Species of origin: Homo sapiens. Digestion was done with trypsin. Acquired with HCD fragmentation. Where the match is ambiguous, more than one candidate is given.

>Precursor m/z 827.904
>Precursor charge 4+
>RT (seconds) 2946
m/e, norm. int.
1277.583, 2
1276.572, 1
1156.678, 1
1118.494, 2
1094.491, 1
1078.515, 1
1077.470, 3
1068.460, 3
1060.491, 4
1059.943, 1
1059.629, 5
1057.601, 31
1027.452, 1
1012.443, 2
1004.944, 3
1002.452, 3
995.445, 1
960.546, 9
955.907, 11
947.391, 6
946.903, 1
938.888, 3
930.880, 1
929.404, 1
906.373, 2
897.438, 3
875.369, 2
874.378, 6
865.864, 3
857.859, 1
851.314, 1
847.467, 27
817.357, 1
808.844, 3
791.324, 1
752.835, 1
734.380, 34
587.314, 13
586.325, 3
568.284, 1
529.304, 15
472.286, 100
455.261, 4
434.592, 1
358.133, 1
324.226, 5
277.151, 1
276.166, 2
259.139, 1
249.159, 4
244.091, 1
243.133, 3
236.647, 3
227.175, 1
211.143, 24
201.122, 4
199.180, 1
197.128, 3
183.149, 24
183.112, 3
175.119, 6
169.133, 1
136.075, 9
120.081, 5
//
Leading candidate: VTEGPRQEYSENNENYIEVPLIFDPVTR
Posterior probability: 0.99
Modified residues: none
Molecular formula: C146H222N38O50
Backbone bonds with an ion: 17 of 27
From protein: Interleukin-1 receptor type 2 (IL1R2, P27930)
Species: Homo sapiens
Measured neutral mass: 3307.587 Da
Residues the ladder does not order: V1-T2, E3-E8, Y9-E11, P25-V26
Peak assignments:
472.286 → y4
734.380 → y6
1057.601 → y9
847.467 → y7
211.143 → internal PL
183.149 → internal PL-28
529.304 → y9^2
587.314 → y5
955.907 → b16^2
136.075 → imm(Y)
960.546 → y8
947.391 → b16-17^2
874.378 → b15^2
175.119 → y1
324.226 → internal PLI
120.081 → imm(F)
455.261 → y4-17
201.122 → b2
249.159 → internal YI-28
586.325 → internal PLIFD
897.438 → b8
183.112 → b2-18
197.128 → internal VP
865.864 → b15-17^2
1068.460 → b18-17^2
243.133 → internal IE
236.647 → y4^2
808.844 → b14-17^2
276.166 → y2
1012.443 → b17^2
1277.583 → b11 iso1
817.357 → b14^2
169.133 → internal VP-28
946.903 → b16-18^2
1276.572 → b11
244.091 → internal EN
259.139 → y2-17
358.133 → internal ENN
199.180 → internal LI-28
277.151 → internal YI
1156.678 → y10
752.835 → b13^2
227.175 → internal LI